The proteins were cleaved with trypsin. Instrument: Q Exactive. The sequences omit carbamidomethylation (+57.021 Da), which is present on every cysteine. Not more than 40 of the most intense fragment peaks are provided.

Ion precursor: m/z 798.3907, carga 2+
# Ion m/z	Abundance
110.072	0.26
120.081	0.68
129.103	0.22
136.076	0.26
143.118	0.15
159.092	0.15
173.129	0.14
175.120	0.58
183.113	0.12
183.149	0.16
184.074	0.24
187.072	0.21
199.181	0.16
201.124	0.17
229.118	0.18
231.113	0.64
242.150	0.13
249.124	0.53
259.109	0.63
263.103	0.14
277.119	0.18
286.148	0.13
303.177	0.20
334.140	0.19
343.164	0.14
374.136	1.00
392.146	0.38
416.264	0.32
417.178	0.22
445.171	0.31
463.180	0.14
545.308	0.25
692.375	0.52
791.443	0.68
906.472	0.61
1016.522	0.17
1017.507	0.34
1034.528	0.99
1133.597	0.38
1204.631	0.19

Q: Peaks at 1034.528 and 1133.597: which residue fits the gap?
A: The match is valine (V): gap 99.069, residue mass 99.068.

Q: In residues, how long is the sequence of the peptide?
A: 13 amino acid residues.

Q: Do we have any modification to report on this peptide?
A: No reportable modification.

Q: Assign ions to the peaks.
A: 120.081 immonium F, 175.120 y1, 187.072 int(DA), 242.150 int(LQ), 249.124 a2, 259.109 b2-18, 263.103 int(FD), 277.119 b2, 286.148 y2-17, 303.177 y2, 334.140 int(FDA), 343.164 int(VQD), 374.136 b3-18, 392.146 b3, 416.264 y3, 445.171 b4-18, 463.180 b4, 545.308 y4, 692.375 y5, 791.443 y6, 906.472 y7, 1016.522 y8-18, 1017.507 y8-17, 1034.528 y8, 1133.597 y9, 1204.631 y10

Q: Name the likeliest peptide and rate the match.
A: EFDAVQDVFELQR
Chance of being right: 0.99
Next best: none

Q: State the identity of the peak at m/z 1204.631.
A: The peak at m/z 1204.631 is assigned to y10, which represents the last 10 residues (AVQDVFELQR), charge 1+.